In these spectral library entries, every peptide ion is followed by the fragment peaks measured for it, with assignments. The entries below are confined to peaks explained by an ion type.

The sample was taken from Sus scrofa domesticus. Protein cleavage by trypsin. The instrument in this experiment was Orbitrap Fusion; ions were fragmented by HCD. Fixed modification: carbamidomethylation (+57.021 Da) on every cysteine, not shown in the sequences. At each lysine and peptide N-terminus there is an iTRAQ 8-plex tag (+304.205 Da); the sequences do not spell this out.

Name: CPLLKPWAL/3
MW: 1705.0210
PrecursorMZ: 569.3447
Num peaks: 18
132.10 7 y1
133.04 4 imm. C(cam)
159.09 20 imm. W
203.14 6 y2
324.23 2 internal-PLL
355.18 34 internal-PWA
389.22 7 y3
437.24 19 a1
465.24 100 b1
486.27 23 y4
562.29 2 b2
610.88 34 b5(2+)
647.38 8 a3
675.38 24 b3
756.53 14 internal-PLLK
760.47 4 a4
787.47 3 internal-KPWA
788.46 12 b4
Estimated probability: 99%

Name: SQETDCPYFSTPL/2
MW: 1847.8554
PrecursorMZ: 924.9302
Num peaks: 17
133.04 10 imm. C(cam)
136.08 11 imm. Y
229.15 100 y2
330.20 5 y3
392.24 9 b1
520.30 10 b2
621.35 4 a3
649.34 18 b3
750.39 8 b4
847.41 6 b5-H2O
865.42 36 b5
997.45 13 a6
1007.44 4 b6-H2O
1025.45 42 b6
1122.51 3 b7
1257.57 6 a8
1285.57 9 b8
Estimated probability: 99%

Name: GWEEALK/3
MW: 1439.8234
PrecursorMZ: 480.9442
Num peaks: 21
159.09 18 imm. W
173.09 3 internal-EA-CO
201.09 2 internal-EA
231.10 2 internal-EE-CO
241.08 12 internal-EE-H2O
259.09 9 internal-EE
282.70 2 y2(2+)
362.23 59 b1
451.31 100 y1
520.31 29 a2
546.39 5 y2-H2O
548.31 45 b2
564.40 24 y2
635.44 8 y3
649.36 9 a3
677.35 49 b3
764.48 2 y4
778.40 9 a4
806.39 39 b4
849.44 3 a5
877.43 10 b5
Estimated probability: 99%

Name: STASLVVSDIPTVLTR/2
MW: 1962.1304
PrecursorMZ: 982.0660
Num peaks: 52
158.09 3 y1-NH3
175.12 25 y1
181.10 6 internal-PT-H2O
199.11 4 internal-PT
201.12 3 internal-SL
259.14 5 y2-NH3
276.17 6 y2
280.17 7 internal-PTV-H2O
298.18 9 internal-PTV
302.14 2 internal-VSD
364.25 4 a1
372.22 5 y3-NH3
389.25 6 y3
392.24 30 b1
411.26 7 internal-IPTV
449.26 4 y8-NH3(2+)
465.29 5 a2
475.28 11 b2-H2O
488.32 4 y4
493.29 16 b2
536.33 8 a3
546.32 8 b3-H2O
564.32 20 b3
589.37 2 y5
633.35 15 b4-H2O
651.36 29 b4
669.39 9 y6-NH3
686.42 29 y6
736.45 8 a5
746.43 15 b5-H2O
764.44 28 b5
781.50 3 y7-H2O
782.49 4 y7-NH3
799.50 100 y7
835.51 4 a6
845.51 2 b6-H2O
863.51 25 b6
914.53 8 y8
962.58 10 b7
973.06 5 precursor-H2O(2+)
973.57 7 precursor-NH3(2+)
1001.56 18 y9
1049.60 2 b8
1100.63 24 y10
1146.63 3 b9-H2O
1164.64 21 b9
1199.70 20 y11
1277.72 5 b10
1312.79 8 y12
1399.81 15 y13
1470.85 9 y14
1571.90 10 y15
Estimated probability: 99%